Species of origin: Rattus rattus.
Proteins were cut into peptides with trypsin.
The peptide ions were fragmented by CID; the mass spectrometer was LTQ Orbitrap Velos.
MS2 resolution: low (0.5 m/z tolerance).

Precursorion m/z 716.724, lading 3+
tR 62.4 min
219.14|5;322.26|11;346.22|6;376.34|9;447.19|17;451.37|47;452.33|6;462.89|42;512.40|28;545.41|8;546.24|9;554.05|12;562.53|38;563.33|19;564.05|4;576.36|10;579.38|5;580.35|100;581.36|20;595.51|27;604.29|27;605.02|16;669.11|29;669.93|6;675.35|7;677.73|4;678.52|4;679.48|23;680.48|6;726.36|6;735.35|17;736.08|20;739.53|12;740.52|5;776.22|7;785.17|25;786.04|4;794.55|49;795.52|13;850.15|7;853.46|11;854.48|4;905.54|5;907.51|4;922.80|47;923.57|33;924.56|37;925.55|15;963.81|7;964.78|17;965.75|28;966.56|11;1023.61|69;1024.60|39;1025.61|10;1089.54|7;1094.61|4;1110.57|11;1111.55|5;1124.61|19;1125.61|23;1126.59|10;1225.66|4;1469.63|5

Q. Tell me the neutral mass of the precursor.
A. Neutral mass: 2147.150 Da; formula: (m/z − 1.00728) × 3.

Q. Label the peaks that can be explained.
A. 376.34: b1+, 451.37: y1+, 452.33: y1+ isotope, 512.40: b7++, 554.05: b8-H2O++, 576.36: b3+, 580.35: y2+, 581.36: y2+ isotope, 669.11: b10-H2O++, 679.48: y3+, 680.48: y3+ isotope, 726.36: b11-H2O++, 735.35: b11++, 739.53: b4+, 740.52: b4+ isotope, 785.17: b12++, 794.55: y4+, 795.52: y4+ isotope, 853.46: b5+, 854.48: b5+ isotope, 905.54: y5-H2O+, 907.51: b6-NH3+, 923.57: y5+, 924.56: b6+, 925.55: b6+ isotope, 1023.61: b7+, 1024.60: y6+, 1025.61: y6+ isotope, 1124.61: b8+, 1125.61: y7+, 1126.59: y7+ isotope, 1225.66: b9+

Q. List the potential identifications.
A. [+304.2054]-ASLYNAVTTEDVEK[+304.2054], probability 99%

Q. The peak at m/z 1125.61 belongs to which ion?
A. It is y7+ at m/z 1125.61: the last 7 residues (TTEDVEK), charge 1+.

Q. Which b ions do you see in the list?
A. b1, b3, b4, b5, b6, b7, b8, b9, b11 and b12.